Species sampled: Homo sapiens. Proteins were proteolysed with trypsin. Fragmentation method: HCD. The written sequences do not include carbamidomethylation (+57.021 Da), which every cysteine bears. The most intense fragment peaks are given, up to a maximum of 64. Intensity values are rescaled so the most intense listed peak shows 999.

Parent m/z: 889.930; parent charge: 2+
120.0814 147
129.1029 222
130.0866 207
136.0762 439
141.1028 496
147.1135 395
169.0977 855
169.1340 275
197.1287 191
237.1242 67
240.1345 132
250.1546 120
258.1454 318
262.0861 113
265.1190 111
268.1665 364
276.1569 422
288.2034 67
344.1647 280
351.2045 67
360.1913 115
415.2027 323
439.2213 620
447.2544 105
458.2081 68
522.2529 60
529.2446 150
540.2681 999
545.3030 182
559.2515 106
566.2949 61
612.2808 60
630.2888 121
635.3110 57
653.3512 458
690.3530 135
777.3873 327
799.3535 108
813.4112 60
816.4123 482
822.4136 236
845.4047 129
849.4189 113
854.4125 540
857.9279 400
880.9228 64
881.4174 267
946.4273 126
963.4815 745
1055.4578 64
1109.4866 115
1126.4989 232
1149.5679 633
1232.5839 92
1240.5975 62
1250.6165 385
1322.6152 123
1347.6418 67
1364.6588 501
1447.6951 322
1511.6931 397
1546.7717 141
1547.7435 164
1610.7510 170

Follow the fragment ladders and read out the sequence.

Given a precursor m/z of 889.930 and a charge of 2+, the neutral mass equals 1777.845 Da.

From the C-terminus, the y series, with water plus one proton (19.018) as its origin:
y1 147.1135: +128.0957 = K
y2 276.1569: +129.0434 = E
y3 439.2213: +163.0644 = Y
y4 540.2681: +101.0468 = T
y5 653.3512: +113.0831 = L/I
y6 816.4123: +163.0611 = Y
y7 963.4815: +147.0692 = F
y8 1149.5679: +186.0864 = W
y9 1250.6165: +101.0486 = T
y10 1364.6588: +114.0423 = N
y11 1511.6931: +147.0343 = M(+15.99)
y12 1610.7510: +99.0579 = V
Step from the last y ion to MH+: 168.10 = a gap that may be A + P (this step gives no order)

b ladder (N-terminus first), start = proton (1.007):
b2 169.0977: +168.0904 = a gap that may be A + P (this step gives no order)
b3 268.1665: +99.0688 = V
b4 415.2027: +147.0362 = M(+15.99)
b5 529.2446: +114.0419 = N
b6 630.2888: +101.0442 = T
b? 1126.4989: +496.2101 = a gap of unknown composition

Together the steps give <gap 168.0904>VM[Oxidation]NTWFYLTYEK, with each open stretch written as its mass. Read L as L or I.

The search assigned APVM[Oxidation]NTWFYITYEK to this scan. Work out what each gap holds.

AP accounts for the 168.0904 gap (calc. 168.090).
The peptide's calculated mass is 1777.839 Da.

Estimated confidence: confident
Matched peaks: 120.0814 (immonium F), 129.1029 (y(1)-18), 130.0866 (y(1)-17), 136.0762 (immonium Y), 141.1028 (a(2)), 147.1135 (y(1)), 169.0977 (b(2)), 169.1340 (int(PV-28)), 197.1287 (int(PV)), 237.1242 (int(TY-28)), 250.1546 (b(3)-18), 258.1454 (y(2)-18), 262.0861 (int(M[Oxidation]N)), 265.1190 (int(TY)), 268.1665 (b(3)), 276.1569 (y(2)), 344.1647 (int(PVM[Oxidation])), 351.2045 (b(4)-64), 415.2027 (b(4)), 439.2213 (y(3)), 458.2081 (int(PVM[Oxidation]N)), 522.2529 (y(4)-18), 529.2446 (b(5)), 540.2681 (y(4)), 566.2949 (b(6)-64), 612.2808 (b(6)-18), 630.2888 (b(6)), 653.3512 (y(5)), 799.3535 (b(7)-17), 816.4123 (y(6)), 822.4136 (y(13)-64^2), 845.4047 (y(13)-18^2), 854.4125 (y(13)^2), 857.9279 (p-64^2), 880.9228 (p-18^2), 881.4174 (p-17^2), 946.4273 (b(8)-17), 963.4815 (y(7)), 1109.4866 (b(9)-17), 1126.4989 (b(9)), 1149.5679 (y(8)), 1250.6165 (y(9)), 1322.6152 (b(11)-18), 1347.6418 (y(10)-17), 1364.6588 (y(10)), 1447.6951 (y(11)-64), 1511.6931 (y(11)), 1546.7717 (y(12)-64), 1610.7510 (y(12))